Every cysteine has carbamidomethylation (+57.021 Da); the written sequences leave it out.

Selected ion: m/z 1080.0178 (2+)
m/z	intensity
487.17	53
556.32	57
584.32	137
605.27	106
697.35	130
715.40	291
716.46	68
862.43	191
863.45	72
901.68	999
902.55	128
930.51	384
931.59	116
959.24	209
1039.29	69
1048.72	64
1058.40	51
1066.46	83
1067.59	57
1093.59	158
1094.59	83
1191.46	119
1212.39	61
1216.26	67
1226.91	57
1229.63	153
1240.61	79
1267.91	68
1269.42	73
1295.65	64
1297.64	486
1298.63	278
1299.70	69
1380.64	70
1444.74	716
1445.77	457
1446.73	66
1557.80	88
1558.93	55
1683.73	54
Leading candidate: ELDPFIFGM[Oxidation]YPEVEELSK - almost certain
Chemical formula: C100H147N19O32S
Calculated monoisotopic mass: 2158.0180 Da
Intensity explained: 83%
Cleavages seen: 10 of 17
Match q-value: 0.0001
Organism: Trypanosoma brucei
Observed mass: 2158.021 Da
Residues whose order the peaks leave open: E1-L2, P4-F5, P11-V13, E15-K18
Ions assigned:
  605.27 y5
  930.51 y8 +PEV
  1093.59 y9 +Y
  1240.61 y10 +M[Oxidation]
  1297.64 y11 +G
  1444.74 y12 +F
  1557.80 y13 +I
  901.68 y15(2+) +PF
  959.24 y16(2+) +D
  715.40 b6
  862.43 b7 +F
  1066.46 b9 +GM[Oxidation]
  1229.63 b10 +Y
  1683.73 b14
  584.32 b5-H2O
  697.35 b6-H2O
  716.46 b6 M+1
  863.45 b7 M+1
  931.59 y8 M+1
  1067.59 b9 M+1
  1094.59 y9 M+1
  1298.63 y11 M+1
  1445.77 y12 M+1
  1558.93 y13 M+1

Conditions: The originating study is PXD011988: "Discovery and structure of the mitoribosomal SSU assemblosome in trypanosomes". Sampled organism(s): Trypanosoma brucei brucei TREU927. Peptides were produced with trypsin as the protease. Spectra were acquired on LTQ Orbitrap Elite. Fragment m/z values are accurate only to about 0.5.